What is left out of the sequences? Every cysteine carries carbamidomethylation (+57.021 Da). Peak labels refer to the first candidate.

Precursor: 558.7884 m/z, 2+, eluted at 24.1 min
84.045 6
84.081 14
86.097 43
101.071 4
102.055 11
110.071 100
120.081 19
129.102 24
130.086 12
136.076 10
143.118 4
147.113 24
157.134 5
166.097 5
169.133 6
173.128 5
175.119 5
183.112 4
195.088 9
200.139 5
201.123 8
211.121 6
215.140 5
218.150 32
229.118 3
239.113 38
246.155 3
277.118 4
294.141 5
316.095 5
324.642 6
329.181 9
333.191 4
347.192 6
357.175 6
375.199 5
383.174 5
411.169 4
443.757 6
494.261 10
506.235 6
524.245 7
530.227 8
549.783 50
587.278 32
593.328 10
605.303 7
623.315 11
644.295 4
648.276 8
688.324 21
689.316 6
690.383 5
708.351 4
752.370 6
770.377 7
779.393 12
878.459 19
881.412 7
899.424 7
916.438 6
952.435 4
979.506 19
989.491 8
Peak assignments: 84.05 (Imm-E-H2O), 84.08 (Imm-K-NH3), 102.06 (Imm-E), 110.07 (Imm-H), 120.08 (Imm-F), 129.10 (y1-H2O), 130.09 (y1-NH3), 147.11 (y1), 200.14 (y2-H2O), 201.12 (y2-NH3), 211.12 (a2), 218.15 (y2), 239.11 (b2), 277.12 (int FE), 329.18 (y3-H2O), 347.19 (y3), 494.26 (y4), 506.24 (b5-H2O), 524.25 (b5), 549.78 (p-H2O²⁺), 593.33 (y5), 605.30 (b6-H2O), 623.32 (b6), 708.35 (y6), 752.37 (b7-H2O), 770.38 (b7), 779.39 (y7), 878.46 (y8), 881.41 (b8-H2O), 899.42 (b8), 979.51 (y9)
Candidates, best first:
- HTVADVFEAK, 0.99
Elemental formula: C50H77N13O16
Explained intensity: 66%
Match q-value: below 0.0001

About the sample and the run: The biological material was derived from Nezara viridula. Sample conditions: material: salivary glands; sex and stage: mature female; extract: soluble protein extract, trypsin digest. Enzyme: trypsin. The instrument was Q Exactive Plus.